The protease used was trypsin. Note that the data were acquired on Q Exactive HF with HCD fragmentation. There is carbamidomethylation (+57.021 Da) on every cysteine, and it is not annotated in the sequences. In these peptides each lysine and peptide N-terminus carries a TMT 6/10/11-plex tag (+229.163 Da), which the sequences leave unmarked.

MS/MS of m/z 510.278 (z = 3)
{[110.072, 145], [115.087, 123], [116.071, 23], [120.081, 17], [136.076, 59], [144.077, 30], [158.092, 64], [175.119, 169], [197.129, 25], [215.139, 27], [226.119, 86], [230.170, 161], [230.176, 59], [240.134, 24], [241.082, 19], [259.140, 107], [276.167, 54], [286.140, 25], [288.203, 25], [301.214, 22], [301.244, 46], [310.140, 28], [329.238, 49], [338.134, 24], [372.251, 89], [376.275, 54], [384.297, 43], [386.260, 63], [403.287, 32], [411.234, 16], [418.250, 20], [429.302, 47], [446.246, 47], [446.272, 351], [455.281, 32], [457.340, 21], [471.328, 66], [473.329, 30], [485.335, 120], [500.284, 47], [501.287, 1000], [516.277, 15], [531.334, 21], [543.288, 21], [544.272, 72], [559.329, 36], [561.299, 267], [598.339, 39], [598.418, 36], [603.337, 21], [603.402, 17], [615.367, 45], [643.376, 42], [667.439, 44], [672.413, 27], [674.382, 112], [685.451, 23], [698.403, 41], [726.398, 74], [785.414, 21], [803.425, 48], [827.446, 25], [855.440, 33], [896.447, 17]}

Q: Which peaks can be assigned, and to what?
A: 175.119 y1; 276.167 y2; 446.272 y4; 561.299 y5; 674.382 y6; 803.425 y7; 329.238 b1; 386.260 b2; 501.287 b3; 598.339 b4; 726.398 b5; 855.440 b6; 158.092 y1-NH3; 259.140 y2-NH3; 543.288 y5-H2O; 544.272 y5-NH3; 785.414 y7-H2O; 301.244 a1; 698.403 a5; 827.446 a6; 197.129 IT-H2O internal; 215.139 IT internal; 226.119 PQ internal; 286.140 LN[+0.9840]G internal; 230.170 tag ion

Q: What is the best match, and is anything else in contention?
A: VGDPQELN[+0.9840]GITR
Estimated confidence: 0.99

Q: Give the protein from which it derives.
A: Fatty acid synthase (FASN, P49327), residues 299 to 310.

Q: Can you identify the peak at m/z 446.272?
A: m/z 446.272 = y4; the last 4 residues (GITR), charge 1+.

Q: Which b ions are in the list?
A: b1, b2, b3, b4, b5 and b6.

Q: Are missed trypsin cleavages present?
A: No.